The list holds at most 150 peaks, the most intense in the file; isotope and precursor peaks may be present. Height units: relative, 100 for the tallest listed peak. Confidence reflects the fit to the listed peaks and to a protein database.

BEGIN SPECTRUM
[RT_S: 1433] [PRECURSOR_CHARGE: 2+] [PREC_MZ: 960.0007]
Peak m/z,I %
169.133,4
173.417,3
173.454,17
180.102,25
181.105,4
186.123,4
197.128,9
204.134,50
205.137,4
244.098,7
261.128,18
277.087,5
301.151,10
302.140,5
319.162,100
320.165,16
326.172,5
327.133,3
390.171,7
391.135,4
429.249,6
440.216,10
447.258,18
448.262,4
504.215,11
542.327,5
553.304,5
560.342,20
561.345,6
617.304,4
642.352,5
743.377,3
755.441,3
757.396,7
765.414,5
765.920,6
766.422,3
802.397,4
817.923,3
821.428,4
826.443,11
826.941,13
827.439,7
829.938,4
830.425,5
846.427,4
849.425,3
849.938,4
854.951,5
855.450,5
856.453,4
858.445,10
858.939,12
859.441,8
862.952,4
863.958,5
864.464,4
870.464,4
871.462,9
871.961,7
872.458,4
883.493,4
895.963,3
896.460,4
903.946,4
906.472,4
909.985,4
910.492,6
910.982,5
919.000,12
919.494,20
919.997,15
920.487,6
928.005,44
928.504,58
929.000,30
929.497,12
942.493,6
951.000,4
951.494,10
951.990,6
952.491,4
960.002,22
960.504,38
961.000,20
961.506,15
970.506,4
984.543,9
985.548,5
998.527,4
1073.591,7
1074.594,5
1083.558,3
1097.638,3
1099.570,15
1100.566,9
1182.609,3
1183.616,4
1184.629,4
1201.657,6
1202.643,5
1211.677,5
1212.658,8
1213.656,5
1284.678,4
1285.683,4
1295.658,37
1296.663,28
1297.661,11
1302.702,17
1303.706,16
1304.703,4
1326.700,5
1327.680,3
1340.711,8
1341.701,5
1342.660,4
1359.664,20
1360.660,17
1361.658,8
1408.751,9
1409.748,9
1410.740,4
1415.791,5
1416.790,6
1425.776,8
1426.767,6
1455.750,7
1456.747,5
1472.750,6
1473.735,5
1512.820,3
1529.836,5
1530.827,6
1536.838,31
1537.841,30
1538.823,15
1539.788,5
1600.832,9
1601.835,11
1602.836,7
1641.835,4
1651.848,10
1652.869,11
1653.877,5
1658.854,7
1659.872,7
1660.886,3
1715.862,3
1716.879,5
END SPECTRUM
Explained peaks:
186.123,y2-H2O
197.128,b2-CH4SO
204.134,y2
205.137,y2 iso1
261.128,b2
301.151,y3-H2O
302.140,y3-NH3
319.162,y3
320.165,y3 iso1
326.172,b3-CH4SO
390.171,b3
429.249,y4-H2O
440.216,b4-CH4SO
447.258,y4
448.262,y4 iso1
504.215,b4
553.304,b5-CH4SO
560.342,y5
561.345,y5 iso1
617.304,b5
765.414,y13^2
765.920,y13^2 iso1
766.422,y13^2 iso2
821.428,y14-NH3^2
829.938,y14^2
849.425,b14-H2O^2
849.938,b14-NH3^2
858.445,b14^2
928.005,precursor-CH4SO^2
928.504,precursor-CH4SO^2 iso1
929.000,precursor-CH4SO^2 iso2
929.497,precursor-CH4SO^2 iso3
942.493,y8-H2O
951.000,precursor-H2O^2
951.494,precursor-NH3^2
951.990,precursor-NH3^2 iso1
952.491,precursor-NH3^2 iso2
960.002,precursor^2
960.504,precursor^2 iso1
961.000,precursor^2 iso2
961.506,precursor^2 iso3
1073.591,y9
1074.594,y9 iso1
1184.629,y10-NH3
1201.657,y10
1284.678,y11-H2O
1285.683,y11-NH3
1295.658,b11-CH4SO
1296.663,b11-CH4SO iso1
1297.661,b11-CH4SO iso2
1302.702,y11
1303.706,y11 iso1
1304.703,y11 iso2
1359.664,b11
1360.660,b11 iso1
1361.658,b11 iso2
1408.751,b12-CH4SO
1409.748,b12-CH4SO iso1
1410.740,b12-CH4SO iso2
1415.791,y12
1416.790,y12 iso1
1472.750,b12
1512.820,y13-NH3
1529.836,y13
1530.827,y13 iso1
1536.838,b13-CH4SO
1537.841,b13-CH4SO iso1
1600.832,b13
1601.835,b13 iso1
1602.836,b13 iso2
1641.835,y14-NH3
1658.854,y14
1715.862,b14
1716.879,b14 iso1
Best candidate: IM[+15.9949]ENLTQIREDIKN[+0.9840]GK, 0.99
Modified residues: oxidation on M2 and deamidation on N14; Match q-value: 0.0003; Species: Fusobacterium nucleatum

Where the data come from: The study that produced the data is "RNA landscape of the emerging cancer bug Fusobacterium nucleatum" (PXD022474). Sampled organism(s): Fusobacterium nucleatum subsp. nucleatum ATCC 23726. The study maps the RNA landscape of Fusobacterium nucleatum and tests the regulatory sRNA FoxI by proteomics. Total protein or outer membrane fractions were analysed from bacteria carrying an empty vector, a FoxI overexpression plasmid, or a plasmid expressing the mutant FoxI-3C, with a gel region of interest analysed. Experimental condition: strain: ATCC 23726. The peptides come from proteins digested with trypsin. Recorded with HCD fragmentation (instrument: Orbitrap Fusion).